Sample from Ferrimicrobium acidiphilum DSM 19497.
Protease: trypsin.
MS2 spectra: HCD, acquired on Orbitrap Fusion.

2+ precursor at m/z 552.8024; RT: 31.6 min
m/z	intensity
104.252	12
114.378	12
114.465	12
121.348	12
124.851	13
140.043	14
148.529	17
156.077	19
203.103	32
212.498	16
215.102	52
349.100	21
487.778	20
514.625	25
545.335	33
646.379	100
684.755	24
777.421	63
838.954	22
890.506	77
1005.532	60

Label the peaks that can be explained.
215.102 [b2]; 545.335 [y5]; 646.379 [y6]; 777.421 [y7]; 890.506 [y8]; 1005.532 [y9]

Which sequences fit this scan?
VDLMTGELVK (prob. 0.99)

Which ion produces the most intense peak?
The peak at m/z 646.379 comes from y6, that is, the last 6 residues (TGELVK), charge 1+.

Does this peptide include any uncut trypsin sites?
There are none.

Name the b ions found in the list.
b2.

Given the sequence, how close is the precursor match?
Taking 552.8021 as the calculated m/z, the error equals +0.5 ppm.